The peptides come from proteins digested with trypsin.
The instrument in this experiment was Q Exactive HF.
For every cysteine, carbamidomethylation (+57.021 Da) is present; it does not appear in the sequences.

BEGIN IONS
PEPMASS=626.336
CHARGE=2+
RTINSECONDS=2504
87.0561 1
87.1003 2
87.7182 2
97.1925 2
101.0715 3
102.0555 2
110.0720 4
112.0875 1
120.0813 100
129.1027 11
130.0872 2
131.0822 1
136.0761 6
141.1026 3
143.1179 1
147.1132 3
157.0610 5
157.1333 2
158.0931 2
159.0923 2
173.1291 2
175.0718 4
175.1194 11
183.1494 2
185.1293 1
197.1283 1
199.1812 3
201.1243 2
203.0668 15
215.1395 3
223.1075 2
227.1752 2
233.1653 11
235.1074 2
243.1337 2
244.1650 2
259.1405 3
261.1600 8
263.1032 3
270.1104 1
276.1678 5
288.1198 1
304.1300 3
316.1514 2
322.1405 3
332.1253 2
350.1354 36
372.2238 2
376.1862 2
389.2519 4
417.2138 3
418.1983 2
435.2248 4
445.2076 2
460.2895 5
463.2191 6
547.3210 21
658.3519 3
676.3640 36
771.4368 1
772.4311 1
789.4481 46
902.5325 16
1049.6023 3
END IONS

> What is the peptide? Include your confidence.
SDFLLESALTR
Confidence: high
Alternatives: n/a

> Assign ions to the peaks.
102.0555 (Imm-E), 112.0875 (Imm-R-NH3), 120.0813 (Imm-F), 157.1333 (int AL-CO), 158.0931 (y1-NH3+), 175.0718 (a2+), 175.1194 (y1+), 185.1293 (int AL), 197.1283 (int LT-H2O), 199.1812 (int LL-CO), 203.0668 (b2+), 215.1395 (int LT), 227.1752 (int LL), 233.1653 (int FL-CO), 235.1074 (int DF-CO), 243.1337 (int LE), 259.1405 (y2-NH3+), 261.1600 (int FL), 263.1032 (int DF), 270.1104 (int ESA-H2O), 276.1678 (y2+), 288.1198 (int ESA), 322.1405 (a3+), 332.1253 (b3-H2O+), 350.1354 (b3+), 372.2238 (y3-NH3+), 376.1862 (int DFL), 389.2519 (y3+), 435.2248 (a4+), 445.2076 (b4-H2O+), 460.2895 (y4+), 463.2191 (b4+), 547.3210 (y5+), 658.3519 (y6-H2O+), 676.3640 (y6+), 771.4368 (y7-H2O+), 789.4481 (y7+), 902.5325 (y8+), 1049.6023 (y9+)

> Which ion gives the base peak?
m/z 120.0813, ion Imm-F, the immonium ion of phenylalanine.

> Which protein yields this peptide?
Apolipophorins (Q9U943, Locusta migratoria), residues 1601 to 1611.